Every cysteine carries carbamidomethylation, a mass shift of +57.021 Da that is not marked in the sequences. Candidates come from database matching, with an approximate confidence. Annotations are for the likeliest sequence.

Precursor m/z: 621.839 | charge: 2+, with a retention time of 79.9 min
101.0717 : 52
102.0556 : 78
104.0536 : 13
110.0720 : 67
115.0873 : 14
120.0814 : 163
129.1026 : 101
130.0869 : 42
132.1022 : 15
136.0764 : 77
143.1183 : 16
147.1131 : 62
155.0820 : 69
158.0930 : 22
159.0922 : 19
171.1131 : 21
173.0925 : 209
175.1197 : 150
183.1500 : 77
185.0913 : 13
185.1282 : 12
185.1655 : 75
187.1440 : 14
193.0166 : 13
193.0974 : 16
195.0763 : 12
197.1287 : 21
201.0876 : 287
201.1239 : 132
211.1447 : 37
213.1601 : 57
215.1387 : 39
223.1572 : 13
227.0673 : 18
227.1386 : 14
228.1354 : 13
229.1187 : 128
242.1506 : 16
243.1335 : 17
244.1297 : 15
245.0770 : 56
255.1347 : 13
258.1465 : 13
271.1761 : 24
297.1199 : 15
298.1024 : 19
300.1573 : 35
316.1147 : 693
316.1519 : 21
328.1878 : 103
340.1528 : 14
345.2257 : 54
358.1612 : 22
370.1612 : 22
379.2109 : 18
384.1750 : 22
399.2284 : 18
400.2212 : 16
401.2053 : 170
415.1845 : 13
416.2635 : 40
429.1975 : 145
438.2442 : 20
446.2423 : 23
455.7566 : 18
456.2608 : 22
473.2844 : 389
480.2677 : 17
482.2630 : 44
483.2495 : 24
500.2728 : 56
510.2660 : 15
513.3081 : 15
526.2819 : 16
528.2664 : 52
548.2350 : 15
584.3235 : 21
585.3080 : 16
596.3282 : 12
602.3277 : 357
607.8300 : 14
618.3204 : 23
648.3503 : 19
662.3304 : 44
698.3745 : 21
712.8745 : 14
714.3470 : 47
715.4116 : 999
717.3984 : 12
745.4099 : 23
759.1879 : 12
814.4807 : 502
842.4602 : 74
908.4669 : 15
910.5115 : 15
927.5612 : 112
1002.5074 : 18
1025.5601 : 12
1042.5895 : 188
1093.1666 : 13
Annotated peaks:
102.06 imm(E)
143.12 internal-GL-CO
158.09 y_1-NH3
171.11 internal-GL
173.09 a_2
175.12 y_1
185.17 internal-LV-CO
201.09 b_2
201.12 internal-DL-CO
213.16 internal-LV
215.14 internal-LE-CO
227.07 internal-ED-H2O
229.12 internal-DL
242.15 internal-AGL
243.13 internal-LE
245.08 internal-ED
271.18 y_2-NH3
298.10 b_3-H2O
300.16 internal-LEG
316.11 b_3
328.19 internal-DLV
340.15 internal-EDL-H2O
345.23 y_3
358.16 internal-EDL
401.21 a_4
416.26 y_4
429.20 b_4
456.26 y_5-NH3
473.28 y_5
500.27 a_5
528.27 b_5
602.33 y_6
715.41 y_7
814.48 y_8
927.56 y_9
1025.56 y_10-NH3
1042.59 y_10
Suggested sequence: AEDLVLEGAGLR
Posterior probability: 0.99
Modifications: none; Elemental formula: C53H91N15O19; Calculated monoisotopic mass: 1241.6616 Da; Explained intensity: 75%; Specificity: one end was not made by the enzyme; Residues the ladder does not order: A1-E2, G10-L11

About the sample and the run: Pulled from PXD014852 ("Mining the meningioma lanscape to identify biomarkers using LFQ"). Origin (species): Homo sapiens. Experimental condition: material: brain tumor tissue; clinical group: meningioma. Digestion enzyme: trypsin. Run on Q Exactive, fragmented with HCD.